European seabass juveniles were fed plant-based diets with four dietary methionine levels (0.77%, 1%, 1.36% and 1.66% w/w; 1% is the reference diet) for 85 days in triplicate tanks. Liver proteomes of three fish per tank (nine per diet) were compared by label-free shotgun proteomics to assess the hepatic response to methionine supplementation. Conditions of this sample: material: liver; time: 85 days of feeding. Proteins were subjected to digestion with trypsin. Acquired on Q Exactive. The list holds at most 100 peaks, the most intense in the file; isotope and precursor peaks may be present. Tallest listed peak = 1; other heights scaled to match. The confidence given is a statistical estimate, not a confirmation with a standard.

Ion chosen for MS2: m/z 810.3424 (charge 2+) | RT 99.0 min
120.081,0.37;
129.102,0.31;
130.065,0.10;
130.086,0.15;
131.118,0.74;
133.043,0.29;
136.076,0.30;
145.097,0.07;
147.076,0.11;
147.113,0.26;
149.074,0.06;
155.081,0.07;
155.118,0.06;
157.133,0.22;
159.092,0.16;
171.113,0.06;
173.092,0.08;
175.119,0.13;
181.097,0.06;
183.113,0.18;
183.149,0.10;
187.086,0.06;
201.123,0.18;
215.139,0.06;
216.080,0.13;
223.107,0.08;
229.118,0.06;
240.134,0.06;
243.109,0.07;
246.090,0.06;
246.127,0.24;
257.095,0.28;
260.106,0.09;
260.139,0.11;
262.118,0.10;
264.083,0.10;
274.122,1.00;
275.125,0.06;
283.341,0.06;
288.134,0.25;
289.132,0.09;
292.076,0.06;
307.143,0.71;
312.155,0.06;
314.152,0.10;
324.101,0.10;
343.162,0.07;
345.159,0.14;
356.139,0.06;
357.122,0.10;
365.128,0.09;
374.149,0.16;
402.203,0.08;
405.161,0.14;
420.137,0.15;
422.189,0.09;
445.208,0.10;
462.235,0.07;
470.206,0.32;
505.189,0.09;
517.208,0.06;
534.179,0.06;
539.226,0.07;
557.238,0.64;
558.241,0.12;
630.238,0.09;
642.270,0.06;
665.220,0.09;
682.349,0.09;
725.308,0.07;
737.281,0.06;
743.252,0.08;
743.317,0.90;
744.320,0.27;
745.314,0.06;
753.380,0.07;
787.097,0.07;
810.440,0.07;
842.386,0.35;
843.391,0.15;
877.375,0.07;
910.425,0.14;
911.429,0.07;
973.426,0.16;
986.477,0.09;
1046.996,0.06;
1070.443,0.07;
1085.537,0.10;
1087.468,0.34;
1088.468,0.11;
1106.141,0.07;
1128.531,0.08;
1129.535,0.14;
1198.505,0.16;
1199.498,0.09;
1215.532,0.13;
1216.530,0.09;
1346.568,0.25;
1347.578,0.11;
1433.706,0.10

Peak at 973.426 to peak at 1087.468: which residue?
The residue mass of asparagine (N) is 114.043, which matches the gap of 114.042.

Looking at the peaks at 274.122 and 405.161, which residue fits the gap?
That is a gap of 131.039, so it matches methionine (M) (residue mass 131.040).

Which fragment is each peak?
y1 = 147.11, y2 = 307.14, y3 = 470.21, y4 = 557.24, y5 = 743.32, y6 = 842.39, y7 = 973.43, y8 = 1087.47, y9 = 1215.53, y10 = 1346.57, b2 = 274.12, b3 = 405.16, b7 = 877.38, y1-H2O = 129.10, y1-NH3 = 130.09, y2-H2O = 289.13, y4-H2O = 539.23, y5-H2O = 725.31, y8-NH3 = 1070.44, y9-NH3 = 1198.51, b5-NH3 = 630.24, a2 = 246.13, int. QN = 243.11, int. NM = 246.09, int. MQ = 260.11, int. C(+57.02)M-CO = 264.08, int. C(+57.02)M = 292.08, int. YC(+57.02) = 324.10, int. NMV = 345.16, int. MQN = 374.15, int. C(+57.02)MQ = 420.14, int. MQNM = 505.19, int. C(+57.02)MQN = 534.18, immonium C(cam) = 133.04, immonium Y = 136.08, immonium W = 159.09, b2 isotope = 275.13, y4 isotope = 558.24, y5 isotope = 744.32, y6 isotope = 843.39, y8 isotope = 1088.47, y9-NH3 isotope = 1199.50, y9 isotope = 1216.53, y10 isotope = 1347.58

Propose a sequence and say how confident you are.
LC(+57.02)MQNMVWSYC(+57.02)K (prob. 99%)